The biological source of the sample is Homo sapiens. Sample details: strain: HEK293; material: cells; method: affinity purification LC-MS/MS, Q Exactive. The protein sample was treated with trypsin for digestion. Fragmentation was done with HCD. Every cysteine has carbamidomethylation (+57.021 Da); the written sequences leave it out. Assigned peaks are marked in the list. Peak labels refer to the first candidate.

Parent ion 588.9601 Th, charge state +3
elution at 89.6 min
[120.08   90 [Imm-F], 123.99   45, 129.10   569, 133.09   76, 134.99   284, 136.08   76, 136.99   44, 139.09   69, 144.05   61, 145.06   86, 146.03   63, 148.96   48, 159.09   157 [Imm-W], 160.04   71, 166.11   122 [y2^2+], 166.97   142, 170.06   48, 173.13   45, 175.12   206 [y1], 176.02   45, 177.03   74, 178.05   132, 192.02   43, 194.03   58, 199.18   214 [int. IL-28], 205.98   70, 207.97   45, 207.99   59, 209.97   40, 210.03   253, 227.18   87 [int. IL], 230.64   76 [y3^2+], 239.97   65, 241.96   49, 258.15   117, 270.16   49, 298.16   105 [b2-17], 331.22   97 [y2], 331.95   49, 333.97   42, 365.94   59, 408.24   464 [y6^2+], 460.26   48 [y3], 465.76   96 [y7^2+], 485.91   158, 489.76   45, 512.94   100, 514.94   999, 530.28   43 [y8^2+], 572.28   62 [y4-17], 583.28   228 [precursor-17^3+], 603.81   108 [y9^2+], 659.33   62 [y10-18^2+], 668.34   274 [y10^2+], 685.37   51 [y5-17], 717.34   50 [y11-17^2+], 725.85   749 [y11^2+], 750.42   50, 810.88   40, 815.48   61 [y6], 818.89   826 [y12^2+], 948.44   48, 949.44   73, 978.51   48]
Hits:
* KWDEFEDILEERR, 0.99
Modified residues: none; Calculated monoisotopic mass: 1763.8479 Da; Matched intensity: 49%; Backbone bonds with an ion: 10 of 12; From protein: Dihydroxyacetone phosphate acyltransferase (GNPAT, O15228); Protein's organism: Homo sapiens; Observed mass: 1763.858 Da; Residues whose order the peaks leave open: I8-E10